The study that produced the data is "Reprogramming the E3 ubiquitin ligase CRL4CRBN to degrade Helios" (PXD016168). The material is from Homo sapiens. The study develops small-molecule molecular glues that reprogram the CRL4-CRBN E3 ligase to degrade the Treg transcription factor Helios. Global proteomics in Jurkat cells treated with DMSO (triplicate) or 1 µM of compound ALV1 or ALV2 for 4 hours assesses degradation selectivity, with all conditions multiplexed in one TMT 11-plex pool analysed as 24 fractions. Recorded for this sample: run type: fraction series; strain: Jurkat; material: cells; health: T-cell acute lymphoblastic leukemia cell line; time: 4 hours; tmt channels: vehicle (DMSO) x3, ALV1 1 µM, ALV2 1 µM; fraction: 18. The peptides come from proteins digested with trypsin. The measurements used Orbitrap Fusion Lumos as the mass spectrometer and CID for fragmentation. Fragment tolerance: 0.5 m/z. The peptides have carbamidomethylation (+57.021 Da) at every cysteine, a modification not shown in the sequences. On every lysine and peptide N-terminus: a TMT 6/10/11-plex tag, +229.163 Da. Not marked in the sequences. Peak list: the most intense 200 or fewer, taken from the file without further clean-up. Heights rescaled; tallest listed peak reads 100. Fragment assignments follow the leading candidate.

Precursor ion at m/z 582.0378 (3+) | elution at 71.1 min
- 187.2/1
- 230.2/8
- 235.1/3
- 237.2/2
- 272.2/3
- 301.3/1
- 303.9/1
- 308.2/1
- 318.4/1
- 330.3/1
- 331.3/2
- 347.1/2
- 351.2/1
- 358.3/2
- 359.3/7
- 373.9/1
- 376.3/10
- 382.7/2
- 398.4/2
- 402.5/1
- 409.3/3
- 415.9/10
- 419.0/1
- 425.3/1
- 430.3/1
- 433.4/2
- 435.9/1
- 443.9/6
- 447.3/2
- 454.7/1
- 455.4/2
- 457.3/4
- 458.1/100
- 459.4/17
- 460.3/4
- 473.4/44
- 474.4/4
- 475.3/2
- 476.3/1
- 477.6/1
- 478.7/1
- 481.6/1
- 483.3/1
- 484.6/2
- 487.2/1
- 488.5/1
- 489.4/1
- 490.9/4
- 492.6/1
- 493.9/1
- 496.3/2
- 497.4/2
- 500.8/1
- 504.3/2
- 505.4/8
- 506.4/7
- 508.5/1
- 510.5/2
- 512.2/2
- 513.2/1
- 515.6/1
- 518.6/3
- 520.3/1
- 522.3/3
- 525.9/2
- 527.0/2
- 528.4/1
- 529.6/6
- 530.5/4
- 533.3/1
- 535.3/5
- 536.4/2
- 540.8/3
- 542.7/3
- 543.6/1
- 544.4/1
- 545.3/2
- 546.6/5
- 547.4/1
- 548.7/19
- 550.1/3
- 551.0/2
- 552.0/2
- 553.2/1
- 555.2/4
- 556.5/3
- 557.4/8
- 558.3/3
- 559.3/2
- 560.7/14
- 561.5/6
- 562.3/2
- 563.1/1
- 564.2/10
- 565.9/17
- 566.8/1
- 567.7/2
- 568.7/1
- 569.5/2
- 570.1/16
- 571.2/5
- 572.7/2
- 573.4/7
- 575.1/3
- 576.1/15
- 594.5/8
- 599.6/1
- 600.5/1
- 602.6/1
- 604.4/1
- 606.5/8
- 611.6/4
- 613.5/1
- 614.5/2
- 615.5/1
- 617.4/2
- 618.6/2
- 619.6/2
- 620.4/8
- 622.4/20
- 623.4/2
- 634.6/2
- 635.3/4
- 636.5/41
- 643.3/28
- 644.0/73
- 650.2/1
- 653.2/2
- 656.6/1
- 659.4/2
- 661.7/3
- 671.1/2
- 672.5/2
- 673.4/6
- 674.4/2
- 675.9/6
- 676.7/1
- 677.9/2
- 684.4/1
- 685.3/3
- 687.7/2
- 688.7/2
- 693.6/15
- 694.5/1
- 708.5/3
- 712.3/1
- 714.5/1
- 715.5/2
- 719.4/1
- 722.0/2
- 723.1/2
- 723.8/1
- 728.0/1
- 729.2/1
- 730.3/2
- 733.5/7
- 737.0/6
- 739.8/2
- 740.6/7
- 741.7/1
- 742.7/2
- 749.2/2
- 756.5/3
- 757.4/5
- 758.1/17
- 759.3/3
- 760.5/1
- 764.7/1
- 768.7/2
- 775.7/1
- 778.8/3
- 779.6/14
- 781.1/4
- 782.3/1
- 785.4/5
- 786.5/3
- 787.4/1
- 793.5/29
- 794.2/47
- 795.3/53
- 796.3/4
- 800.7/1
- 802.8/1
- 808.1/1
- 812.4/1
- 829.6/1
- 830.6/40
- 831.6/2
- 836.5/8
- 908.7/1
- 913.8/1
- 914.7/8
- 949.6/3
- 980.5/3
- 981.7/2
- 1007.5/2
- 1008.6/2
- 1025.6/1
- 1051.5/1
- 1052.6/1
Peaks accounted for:
y1+	376.3
y2+	473.4
y3+	636.5
y4+	733.5
y5+	830.6
y5++	415.9
y7++	644.0
y8++	693.6
b3+	557.4
b4+	914.7
b4++	458.1
a1+	331.3
parent-H2O+++	576.1
y2+ isotope	474.4
b3+ isotope	558.3
y5+ isotope	831.6
Suggested sequence: EVVKPPYPK (confidence 0.99)
Molecular formula: C75[13C]12H141N14[15N]3O19; Intensity explained: 35%; Bond coverage: 8 of 8; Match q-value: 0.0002; Protein's organism: Homo sapiens; Order not shown by the fragments: none